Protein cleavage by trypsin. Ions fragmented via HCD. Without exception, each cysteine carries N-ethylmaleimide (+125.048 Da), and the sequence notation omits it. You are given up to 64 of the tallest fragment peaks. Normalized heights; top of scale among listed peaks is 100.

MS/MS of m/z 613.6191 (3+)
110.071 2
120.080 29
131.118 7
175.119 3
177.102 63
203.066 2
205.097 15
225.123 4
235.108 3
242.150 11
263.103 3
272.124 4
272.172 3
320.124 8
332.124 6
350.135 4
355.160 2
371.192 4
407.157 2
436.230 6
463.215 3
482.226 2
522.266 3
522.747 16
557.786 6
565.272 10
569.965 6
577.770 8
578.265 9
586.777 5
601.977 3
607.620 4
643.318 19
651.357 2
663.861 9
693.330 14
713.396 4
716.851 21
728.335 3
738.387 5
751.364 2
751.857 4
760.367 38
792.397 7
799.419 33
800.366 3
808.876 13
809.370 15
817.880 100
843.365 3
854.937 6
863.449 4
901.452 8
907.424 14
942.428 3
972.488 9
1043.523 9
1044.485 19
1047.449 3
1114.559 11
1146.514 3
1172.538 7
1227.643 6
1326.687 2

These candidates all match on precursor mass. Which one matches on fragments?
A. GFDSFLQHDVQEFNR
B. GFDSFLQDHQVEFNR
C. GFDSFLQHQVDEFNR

A. Matched fragment ions of the b and y series: 19 for A, 16 for B and 15 for C.

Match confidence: 99%
Fragment matches: 110.071 is immonium H, 120.080 is immonium F, 175.119 is y1+, 177.102 is a2+, 203.066 is DS internal, 205.097 is b2+, 235.108 is SF internal, 263.103 is FD internal, 320.124 is b3+, 332.124 is FDS-H2O internal, 350.135 is FDS internal, 407.157 is b4+, 436.230 is y3+, 463.215 is DSFL internal, 522.747 is y8++, 565.272 is y4+, 577.770 is y9-H2O++, 578.265 is y9-NH3++, 586.777 is y9++, 607.620 is precursor-H2O+++, 643.318 is y10++, 693.330 is y5+, 716.851 is y11++, 751.364 is y12-H2O++, 751.857 is y12-NH3++, 760.367 is y12++, 792.397 is y6+, 808.876 is y13-H2O++, 809.370 is y13-NH3++, 817.880 is y13++, 907.424 is y7+, 1044.485 is y8+, 1047.449 is b9+, 1146.514 is b10+, 1172.538 is y9+
Probably co-isolated: LQGDVVLAAAYSHELPR, 3+, precursor 613.66. Ions: 242.150 is b2+, 272.172 is y2+, 651.357 is y5+, 738.387 is y6+, 901.452 is y7+, 972.488 is y8+, 1043.523 is y9+, 1114.559 is y10+, 1227.643 is y11+